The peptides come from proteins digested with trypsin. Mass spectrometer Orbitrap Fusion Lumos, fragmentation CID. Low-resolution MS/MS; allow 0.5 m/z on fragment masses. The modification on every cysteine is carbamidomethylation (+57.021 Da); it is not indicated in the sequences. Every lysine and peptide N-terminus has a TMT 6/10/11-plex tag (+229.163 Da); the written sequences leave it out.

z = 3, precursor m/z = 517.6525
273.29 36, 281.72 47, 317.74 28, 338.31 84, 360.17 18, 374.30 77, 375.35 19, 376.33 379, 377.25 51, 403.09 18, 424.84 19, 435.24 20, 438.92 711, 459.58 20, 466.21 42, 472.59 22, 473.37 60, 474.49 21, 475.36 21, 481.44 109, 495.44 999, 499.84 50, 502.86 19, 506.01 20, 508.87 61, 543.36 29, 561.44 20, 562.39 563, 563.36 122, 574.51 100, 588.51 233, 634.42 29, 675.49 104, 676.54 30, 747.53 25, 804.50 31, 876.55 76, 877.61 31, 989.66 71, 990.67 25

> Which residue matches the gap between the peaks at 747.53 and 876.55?
A gap of 129.02 fits glutamate (E), residue mass 129.04.

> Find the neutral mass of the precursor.
It is 1549.936 Da, since (m/z − 1.00728) × 3 gives that value.

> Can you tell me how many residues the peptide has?
9 residues long.

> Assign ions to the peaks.
- y1, 376.33
- y2, 562.39
- y2^2, 281.72
- y3, 675.49
- y3^2, 338.31
- y4, 804.50
- y7^2, 543.36
- b2, 466.21
- b4, 634.42
- b4^2, 317.74
- b5, 747.53
- b5^2, 374.30
- b6, 876.55
- b6^2, 438.92
- b7, 989.66
- b7^2, 495.44
- b8^2, 588.51
- y1+i, 377.25
- y3+i, 676.54
- b6+i, 877.61
- b7+i, 990.67

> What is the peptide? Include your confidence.
#1 HVPALELWK - very strong

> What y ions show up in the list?
y1, y2, y3, y4 and y7.

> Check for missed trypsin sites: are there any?
Zero missed sites.